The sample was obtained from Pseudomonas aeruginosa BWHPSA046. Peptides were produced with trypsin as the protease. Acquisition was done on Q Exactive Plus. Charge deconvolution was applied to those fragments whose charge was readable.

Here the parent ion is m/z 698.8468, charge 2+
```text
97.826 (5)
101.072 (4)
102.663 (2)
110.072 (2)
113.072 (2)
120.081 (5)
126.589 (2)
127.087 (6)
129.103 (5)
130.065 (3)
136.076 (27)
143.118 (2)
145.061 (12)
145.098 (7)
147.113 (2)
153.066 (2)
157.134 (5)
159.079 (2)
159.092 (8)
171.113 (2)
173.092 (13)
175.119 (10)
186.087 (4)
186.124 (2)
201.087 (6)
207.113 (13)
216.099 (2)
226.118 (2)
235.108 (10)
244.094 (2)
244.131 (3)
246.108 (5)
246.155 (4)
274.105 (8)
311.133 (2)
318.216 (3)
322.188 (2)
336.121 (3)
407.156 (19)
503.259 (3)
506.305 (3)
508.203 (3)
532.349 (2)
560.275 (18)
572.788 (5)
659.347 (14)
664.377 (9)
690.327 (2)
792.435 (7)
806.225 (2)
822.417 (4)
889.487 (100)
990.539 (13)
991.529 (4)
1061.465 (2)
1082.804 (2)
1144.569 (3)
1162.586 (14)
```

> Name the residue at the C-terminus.
R (arginine).

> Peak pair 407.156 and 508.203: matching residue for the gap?
The match is threonine (T): gap 101.047, residue mass 101.048.

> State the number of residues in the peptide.
It contains 12 residues.

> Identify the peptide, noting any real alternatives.
1. AYD[Carbamidomethyl]TPQGTAIFR (0.90)

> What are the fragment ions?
[(101.07, "immonium Q"), (120.08, "immonium F"), (136.08, "immonium Y"), (145.10, "TA-CO internal"), (173.09, "TA internal"), (175.12, "y_1"), (186.09, "QG internal"), (207.11, "a_2"), (226.12, "PQ internal"), (235.11, "b_2"), (246.11, "D[Carbamidomethyl]T-CO internal"), (274.11, "D[Carbamidomethyl]T internal"), (322.19, "y_2"), (336.12, "YD[Carbamidomethyl] internal"), (407.16, "b_3"), (506.31, "y_4"), (508.20, "b_4"), (572.79, "y_10-H2O²⁺"), (664.38, "y_6"), (690.33, "precursor-NH3²⁺"), (792.44, "y_7"), (889.49, "y_8"), (990.54, "y_9"), (1144.57, "y_10-H2O"), (1162.59, "y_10")]

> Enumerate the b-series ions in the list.
b2, b3 and b4.

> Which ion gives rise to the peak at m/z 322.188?
The ion observed at m/z 322.188 is y_2. It represents the last 2 residues (FR), charge 1+.